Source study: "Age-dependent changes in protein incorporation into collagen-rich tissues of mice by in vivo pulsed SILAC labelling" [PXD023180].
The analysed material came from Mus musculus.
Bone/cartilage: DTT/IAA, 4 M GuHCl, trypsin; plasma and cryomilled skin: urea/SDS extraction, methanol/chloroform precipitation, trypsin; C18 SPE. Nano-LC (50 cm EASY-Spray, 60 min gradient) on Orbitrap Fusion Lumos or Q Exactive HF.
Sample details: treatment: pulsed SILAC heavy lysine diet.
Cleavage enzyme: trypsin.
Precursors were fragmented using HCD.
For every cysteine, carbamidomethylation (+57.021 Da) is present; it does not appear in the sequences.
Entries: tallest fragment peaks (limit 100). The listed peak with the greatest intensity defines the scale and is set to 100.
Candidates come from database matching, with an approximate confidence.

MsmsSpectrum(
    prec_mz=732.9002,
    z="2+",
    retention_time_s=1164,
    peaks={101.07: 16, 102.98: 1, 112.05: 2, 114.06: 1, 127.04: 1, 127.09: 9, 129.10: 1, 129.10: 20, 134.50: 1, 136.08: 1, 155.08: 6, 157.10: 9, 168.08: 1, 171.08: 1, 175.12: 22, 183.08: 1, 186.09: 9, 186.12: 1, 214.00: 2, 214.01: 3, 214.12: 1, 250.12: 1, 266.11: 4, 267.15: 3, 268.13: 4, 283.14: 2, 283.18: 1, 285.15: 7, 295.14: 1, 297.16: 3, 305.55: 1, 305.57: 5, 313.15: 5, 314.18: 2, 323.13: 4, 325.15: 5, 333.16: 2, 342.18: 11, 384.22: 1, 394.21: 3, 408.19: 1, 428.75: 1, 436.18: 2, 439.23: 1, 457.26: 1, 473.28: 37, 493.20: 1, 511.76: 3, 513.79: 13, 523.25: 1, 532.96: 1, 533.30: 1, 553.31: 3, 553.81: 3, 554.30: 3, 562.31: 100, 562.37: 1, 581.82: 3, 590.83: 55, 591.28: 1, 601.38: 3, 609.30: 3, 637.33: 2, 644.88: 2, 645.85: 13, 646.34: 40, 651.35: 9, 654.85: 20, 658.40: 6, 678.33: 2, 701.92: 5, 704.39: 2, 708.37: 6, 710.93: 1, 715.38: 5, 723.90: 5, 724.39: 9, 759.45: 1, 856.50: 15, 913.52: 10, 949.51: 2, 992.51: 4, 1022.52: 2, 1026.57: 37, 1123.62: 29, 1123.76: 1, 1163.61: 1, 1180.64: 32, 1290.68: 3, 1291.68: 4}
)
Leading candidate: GVQGPP(+15.99)GPTGKP(+15.99)GKR
Match confidence: moderate, 75%
Also possible: -
Annotated peaks: 562.31 y11^2, 590.83 y12^2, 646.34 y13-17^2, 473.28 y4, 1026.57 y10, 1180.64 y12, 1123.62 y11, 175.12 y1, 129.10 a2, 654.85 y13^2, 101.07 immonium Q, 856.50 y8, 513.79 y10^2, 645.85 b14^2, 342.18 b4, 913.52 y9, 157.10 b2, 127.09 int(GP-28), 186.09 int(QG), 724.39 precursor-17^2, 285.15 b3, 155.08 int(GP), 658.40 y6, 313.15 int(GPTG), 325.15 b4-17, 268.13 b3-17, 992.51 b11, 1291.68 y13-17, 1290.68 b14, 554.30 int(P(+15.99)GPTGK), 267.15 b3-18, 553.81 y11-17^2, 601.38 y5, 553.31 y11-18^2, 581.82 y12-18^2, 609.30 b7, 704.39 y14^2, 283.14 int(QGP), 314.18 a4, 637.33 b14-17^2, 384.22 int(PTGK), 759.45 y7, 457.26 y9^2, 439.23 b5, 1163.61 y12-17, 171.08 int(P(+15.99)G), 523.25 int(PP(+15.99)GPTG), 186.12 int(GK), 428.75 y8^2